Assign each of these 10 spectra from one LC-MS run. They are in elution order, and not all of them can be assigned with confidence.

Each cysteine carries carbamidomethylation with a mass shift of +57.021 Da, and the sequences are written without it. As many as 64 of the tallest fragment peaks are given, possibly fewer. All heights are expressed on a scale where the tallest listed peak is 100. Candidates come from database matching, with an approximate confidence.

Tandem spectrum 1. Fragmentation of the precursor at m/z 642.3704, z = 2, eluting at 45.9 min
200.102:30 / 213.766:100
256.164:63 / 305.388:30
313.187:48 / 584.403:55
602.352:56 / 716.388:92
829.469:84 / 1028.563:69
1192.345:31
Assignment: AAIAQLNGK(+42.01)EVK, probability 0.85; or AAIAQLNGKEVK(+42.01), probability 0.05
Positional isomers that this scan does not fully resolve.
Peak labels (first sequence):
716.388 y6
829.469 y7
1028.563 y9
256.164 b3
602.352 y5
313.187 int IAQ
200.102 int AQ

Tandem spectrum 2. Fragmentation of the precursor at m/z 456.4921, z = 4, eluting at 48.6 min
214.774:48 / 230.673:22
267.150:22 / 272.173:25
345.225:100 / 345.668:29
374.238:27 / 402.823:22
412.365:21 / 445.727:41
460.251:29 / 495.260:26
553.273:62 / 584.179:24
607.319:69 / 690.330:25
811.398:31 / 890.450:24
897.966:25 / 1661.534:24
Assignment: K(+42.01)DIKGSYVSIHSSGFR, probability 0.55; or KDIK(+42.01)GSYVSIHSSGFR, probability 0.35
Positional isomers that this scan does not fully resolve.
Peak labels (first sequence):
553.273 y5
445.727 y8²⁺
345.668 y6²⁺
495.260 y9²⁺
690.330 y6
890.450 y8

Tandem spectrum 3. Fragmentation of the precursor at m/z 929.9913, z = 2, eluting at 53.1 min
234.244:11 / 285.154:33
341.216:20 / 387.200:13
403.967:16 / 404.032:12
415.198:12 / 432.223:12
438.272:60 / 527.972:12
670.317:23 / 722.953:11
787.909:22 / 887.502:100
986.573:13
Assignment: NK(+42.01)PGPYSSVPPPSAPPPK, probability 0.90
Peak labels:
887.502 y9
438.272 y4
285.154 b2
787.909 y16²⁺
341.216 y3
986.573 y10
415.198 int PGPY

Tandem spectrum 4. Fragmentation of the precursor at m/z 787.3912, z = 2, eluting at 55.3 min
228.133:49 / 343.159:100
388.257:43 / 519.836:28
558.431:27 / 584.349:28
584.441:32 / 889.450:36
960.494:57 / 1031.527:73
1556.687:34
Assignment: GK(+42.01)DAEAAEATAEGALK, probability 0.90
Peak labels:
343.159 b3
1031.527 y11
960.494 y10
228.133 b2
388.257 y4
889.450 y9

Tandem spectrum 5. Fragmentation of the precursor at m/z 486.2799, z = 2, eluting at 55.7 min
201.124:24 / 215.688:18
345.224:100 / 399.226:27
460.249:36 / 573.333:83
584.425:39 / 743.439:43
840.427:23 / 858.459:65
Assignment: LDK(+42.01)LDGLR, probability 0.99
Peak labels:
345.224 y3
573.333 y5
858.459 y7
743.439 y6
460.249 y4
399.226 b3
201.124 a2

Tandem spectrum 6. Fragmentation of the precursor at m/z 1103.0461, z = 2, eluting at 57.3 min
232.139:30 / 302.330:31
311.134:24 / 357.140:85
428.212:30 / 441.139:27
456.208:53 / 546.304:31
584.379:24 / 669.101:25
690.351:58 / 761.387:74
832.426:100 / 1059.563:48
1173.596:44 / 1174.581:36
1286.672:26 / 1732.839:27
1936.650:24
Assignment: QSSAVSTSGNLNGGIAAGSSGK(+42.01)GR, probability 0.90
Peak labels:
832.426 y9
357.140 b4-NH3
761.387 y8
690.351 y7
456.208 b5-NH3
1059.563 y12
1173.596 y13
546.304 y5
232.139 y2
1732.839 y19
1286.672 y14

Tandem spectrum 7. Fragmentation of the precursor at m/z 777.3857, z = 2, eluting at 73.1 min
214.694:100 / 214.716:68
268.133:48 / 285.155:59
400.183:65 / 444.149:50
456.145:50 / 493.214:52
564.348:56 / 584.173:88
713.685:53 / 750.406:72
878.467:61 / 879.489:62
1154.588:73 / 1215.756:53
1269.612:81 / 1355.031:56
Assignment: K(+42.01)NDFEQGELYLR, probability 0.90
Peak labels:
1269.612 y10
1154.588 y9
750.406 y6
400.183 b3
878.467 y7
285.155 b2
564.348 y4
268.133 b2-NH3

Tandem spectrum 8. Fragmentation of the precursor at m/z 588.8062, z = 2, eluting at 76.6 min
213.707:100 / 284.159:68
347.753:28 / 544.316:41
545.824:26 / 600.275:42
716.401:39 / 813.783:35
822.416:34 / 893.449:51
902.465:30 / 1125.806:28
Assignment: (+42.01)-AK(+42.01)AYDHLFK, probability 0.90
Peak labels:
284.159 b2
893.449 y7
544.316 y4
822.416 y6

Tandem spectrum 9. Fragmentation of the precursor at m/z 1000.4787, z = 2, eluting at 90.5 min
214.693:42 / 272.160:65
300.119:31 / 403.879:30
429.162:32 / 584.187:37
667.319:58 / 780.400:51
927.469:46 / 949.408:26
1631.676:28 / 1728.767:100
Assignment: TK(+42.01)PSDEEMLFIYGHYK, probability 0.90
Peak labels:
272.160 b2
667.319 y5
780.400 y6
927.469 y7
429.162 int PSDE
300.119 int PSD

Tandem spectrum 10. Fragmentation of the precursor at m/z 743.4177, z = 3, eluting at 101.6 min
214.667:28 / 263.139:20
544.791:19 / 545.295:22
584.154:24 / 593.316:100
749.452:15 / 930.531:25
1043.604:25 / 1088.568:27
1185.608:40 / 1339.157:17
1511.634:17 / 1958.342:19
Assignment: KPELVISYLPPGMASK(+42.01)INTK, probability 0.45; or KPELVISYLPPGMASKINTK(+42.01), probability 0.10
Positional isomers that this scan does not fully resolve.
Peak labels (first sequence):
593.316 y11²⁺
1185.608 y11
1088.568 y10
930.531 b8
1043.604 b9
545.295 y10²⁺ 13C
544.791 y10²⁺
749.452 b7-H2O

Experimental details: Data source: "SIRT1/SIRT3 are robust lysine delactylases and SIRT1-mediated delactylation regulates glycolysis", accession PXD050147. This one is from Homo sapiens. HepG2 cell lysates were digested in solution with trypsin. Peptides were enriched with pan anti-Kla or pan anti-Kac antibody beads in NETN buffer, eluted with 0.1% TFA, and analysed label-free on a Q Exactive HF. Conditions of this sample: strain: HepG2; material: cells; health: hepatoblastoma; genotype: wild type; extract: lysine acetylation peptide enrichment (pan anti-Kac). enzyme=trypsin. Spectra were acquired by HCD fragmentation; the instrument was Q Exactive HF.